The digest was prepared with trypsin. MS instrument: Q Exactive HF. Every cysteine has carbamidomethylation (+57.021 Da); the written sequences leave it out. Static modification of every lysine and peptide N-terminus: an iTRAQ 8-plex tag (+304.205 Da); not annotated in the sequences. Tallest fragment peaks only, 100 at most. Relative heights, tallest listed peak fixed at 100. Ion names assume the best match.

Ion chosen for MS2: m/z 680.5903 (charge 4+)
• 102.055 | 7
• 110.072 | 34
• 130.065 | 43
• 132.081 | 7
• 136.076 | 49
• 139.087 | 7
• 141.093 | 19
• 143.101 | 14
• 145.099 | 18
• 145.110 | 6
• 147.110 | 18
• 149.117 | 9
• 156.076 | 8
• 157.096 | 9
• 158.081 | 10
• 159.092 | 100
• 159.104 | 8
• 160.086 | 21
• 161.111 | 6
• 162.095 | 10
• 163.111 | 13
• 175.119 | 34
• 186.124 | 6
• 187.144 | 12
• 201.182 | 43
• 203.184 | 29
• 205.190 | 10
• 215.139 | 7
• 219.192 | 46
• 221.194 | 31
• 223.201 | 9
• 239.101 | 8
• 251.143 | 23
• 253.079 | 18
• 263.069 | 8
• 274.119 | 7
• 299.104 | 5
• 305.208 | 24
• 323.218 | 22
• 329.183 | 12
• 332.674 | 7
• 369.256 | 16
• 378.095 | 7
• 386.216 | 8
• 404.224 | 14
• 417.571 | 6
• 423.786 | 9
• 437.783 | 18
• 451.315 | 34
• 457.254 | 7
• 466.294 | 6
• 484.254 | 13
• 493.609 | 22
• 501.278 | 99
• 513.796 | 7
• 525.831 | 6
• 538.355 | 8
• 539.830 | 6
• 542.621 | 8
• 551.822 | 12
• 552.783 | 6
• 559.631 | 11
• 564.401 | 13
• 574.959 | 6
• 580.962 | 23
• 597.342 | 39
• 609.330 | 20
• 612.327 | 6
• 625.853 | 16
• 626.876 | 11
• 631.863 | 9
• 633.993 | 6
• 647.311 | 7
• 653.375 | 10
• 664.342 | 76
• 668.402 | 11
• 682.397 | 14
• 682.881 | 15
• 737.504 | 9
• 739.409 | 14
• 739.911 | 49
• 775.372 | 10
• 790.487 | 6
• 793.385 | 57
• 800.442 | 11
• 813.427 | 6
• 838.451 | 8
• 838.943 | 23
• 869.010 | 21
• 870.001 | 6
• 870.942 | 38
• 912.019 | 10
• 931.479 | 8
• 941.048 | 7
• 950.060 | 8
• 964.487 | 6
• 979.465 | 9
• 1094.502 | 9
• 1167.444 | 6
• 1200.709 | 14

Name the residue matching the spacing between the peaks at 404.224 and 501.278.
Taking the difference yields 97.054, in agreement with proline (P), residue mass 97.053.

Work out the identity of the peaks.
175.119 (y1 +R) | 404.224 (y3 +TQ) | 501.278 (y4 +P) | 251.143 (y4^2) | 664.342 (y5 +Y) | 332.674 (y5^2) | 793.385 (y6 +E) | 979.465 (y7 +W) | 1094.502 (y8 +D) | 737.504 (b1 +K) | 369.256 (b1^2) | 437.783 (b2^2 +H) | 466.294 (b3^2 +G) | 539.830 (b4^2 +F) | 597.342 (b5^2 +D) | 625.853 (b6^2 +G) | 417.571 (b6^3) | 682.397 (b7^2 +L) | 739.911 (b8^2 +D) | 493.609 (b8^3) | 813.427 (b9^2 +M[+15.9949]) | 542.621 (b9^3) | 870.942 (b10^2 +D) | 580.962 (b10^3) | 386.216 (y3-H2O) | 484.254 (y4-NH3) | 647.311 (y5-NH3) | 775.372 (y6-H2O) | 263.069 (DM[+15.9949] internal) | 378.095 (DM[+15.9949]D internal) | 102.055 (E immonium) | 110.072 (H immonium) | 136.076 (Y immonium) | 159.092 (W immonium)

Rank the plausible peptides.
KHGFDGLDM[+15.9949]DWEYPTQR, 99%